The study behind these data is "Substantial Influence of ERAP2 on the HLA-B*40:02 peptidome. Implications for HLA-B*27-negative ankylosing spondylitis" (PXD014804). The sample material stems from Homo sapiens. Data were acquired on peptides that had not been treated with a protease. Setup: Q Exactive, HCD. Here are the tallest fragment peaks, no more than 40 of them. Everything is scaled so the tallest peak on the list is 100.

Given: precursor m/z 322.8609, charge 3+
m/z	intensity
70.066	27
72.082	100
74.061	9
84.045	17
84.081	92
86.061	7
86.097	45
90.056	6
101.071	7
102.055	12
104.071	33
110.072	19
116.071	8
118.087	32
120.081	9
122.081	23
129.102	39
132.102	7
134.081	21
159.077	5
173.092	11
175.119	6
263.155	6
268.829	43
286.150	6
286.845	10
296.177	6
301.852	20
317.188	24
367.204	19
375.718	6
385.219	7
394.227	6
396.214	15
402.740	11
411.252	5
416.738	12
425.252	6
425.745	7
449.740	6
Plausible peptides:
#1 KEVHKQVV [favoured]
Explained peaks:
70.066	27	?
72.082	100	immonium V
74.061	9	?
84.045	17	immonium E-H2O
84.081	92	immonium K-NH3
86.061	7	?
86.097	45	?
90.056	6	?
101.071	7	immonium Q
102.055	12	immonium E
104.071	33	?
110.072	19	immonium H
116.071	8	?
118.087	32	y1
120.081	9	?
122.081	23	?
129.102	39	?
132.102	7	?
134.081	21	?
159.077	5	?
173.092	11	?
175.119	6	?
263.155	6	?
268.829	43	?
286.150	6	?
286.845	10	?
296.177	6	?
301.852	20	?
317.188	24	parent-NH3 3+
367.204	19	b6-NH3 2+
375.718	6	b6 2+
385.219	7	?
394.227	6	?
396.214	15	?
402.740	11	?
411.252	5	?
416.738	12	b7-NH3 2+
425.252	6	b7 2+
425.745	7	?
449.740	6	?